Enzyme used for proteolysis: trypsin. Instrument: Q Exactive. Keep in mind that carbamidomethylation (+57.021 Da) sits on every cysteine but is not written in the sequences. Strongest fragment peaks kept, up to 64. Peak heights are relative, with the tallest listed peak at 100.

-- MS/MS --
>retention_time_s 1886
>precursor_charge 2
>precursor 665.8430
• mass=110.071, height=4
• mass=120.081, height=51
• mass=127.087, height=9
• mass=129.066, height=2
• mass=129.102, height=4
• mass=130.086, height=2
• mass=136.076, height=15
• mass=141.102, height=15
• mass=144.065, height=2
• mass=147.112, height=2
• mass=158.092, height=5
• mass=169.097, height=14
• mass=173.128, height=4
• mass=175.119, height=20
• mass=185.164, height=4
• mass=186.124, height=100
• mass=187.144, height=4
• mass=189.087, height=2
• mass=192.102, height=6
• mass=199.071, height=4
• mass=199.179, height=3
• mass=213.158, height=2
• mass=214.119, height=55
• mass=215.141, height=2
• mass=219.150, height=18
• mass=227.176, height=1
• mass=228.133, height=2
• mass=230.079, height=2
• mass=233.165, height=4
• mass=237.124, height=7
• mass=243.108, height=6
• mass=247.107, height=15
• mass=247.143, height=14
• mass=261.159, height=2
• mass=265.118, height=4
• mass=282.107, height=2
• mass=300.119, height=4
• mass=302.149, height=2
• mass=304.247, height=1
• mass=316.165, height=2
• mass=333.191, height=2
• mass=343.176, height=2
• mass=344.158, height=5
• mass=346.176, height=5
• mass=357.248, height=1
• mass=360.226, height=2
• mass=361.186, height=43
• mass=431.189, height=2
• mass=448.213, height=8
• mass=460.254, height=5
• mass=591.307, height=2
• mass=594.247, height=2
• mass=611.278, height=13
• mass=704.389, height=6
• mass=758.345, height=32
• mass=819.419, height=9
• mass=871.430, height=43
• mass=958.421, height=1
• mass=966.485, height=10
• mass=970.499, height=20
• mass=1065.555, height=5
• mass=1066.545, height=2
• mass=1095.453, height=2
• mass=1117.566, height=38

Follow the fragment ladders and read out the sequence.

The precursor's neutral mass is 1329.671 Da, given m/z 665.8430 and charge 2+.

y ions read from the C-terminal end; the starting point is water plus a proton (19.018):
y1 175.119: +156.101 = R
y? 448.213: +273.094 = a gap, perhaps S + W
y? 611.278: +163.065 = Y
y? 758.345: +147.067 = F
y? 871.430: +113.085 = L/I
y? 1117.566: +246.136 = a gap, perhaps F + V
Last y ion to MH+: 213.11 = a gap, perhaps G + R, or N + V

From the N-terminus, the b series, with one proton (1.007) as its origin:
b2 214.119: +213.112 = a gap, perhaps G + R, or N + V
b3 361.186: +147.067 = F
b4 460.254: +99.068 = V
b? 970.499: +510.245 = an unassigned stretch
Difference between MH+ less water and the last b ion: 342.17 = a gap, perhaps R + W

Across the two ladders, b 970.499 to the complement of y 448.213: 87.03 = S
Across the two ladders, b 970.499 to the complement of y 175.119: 186.07 = a gap, perhaps W, or A + D, or E + G

Partial sequence: (213.112 Da)FVLFYS(186.07 Da)R. L = Leu or Ile.

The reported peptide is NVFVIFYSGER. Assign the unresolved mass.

213.112 Da is NV, whose residues add up to 213.111.
186.07 Da is GE, whose residues add up to 186.064.
Total: 1329.672 Da calculated, 1329.671 Da from the precursor.

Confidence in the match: 99%
Labelled peaks: a2 186.124 | b2 214.119 | imm(F) 120.081 | b3 361.186 | y7 871.430 | y9 1117.566 | y6 758.345 | b8 970.499 | y1 175.119 | internal VF-CO 219.150 | imm(Y) 136.076 | internal VF 247.143 | y5 611.278 | y4 448.213 | y1-NH3 158.092 | b4 460.254 | b3-NH3 344.158 | internal IF-CO 233.165 | internal VI-CO 185.164 | internal IF 261.159 | a3 333.191 | b3-H2O 343.176 | y5-NH3 594.247 | internal VI 213.158 | internal FVI 360.226 | y4-NH3 431.189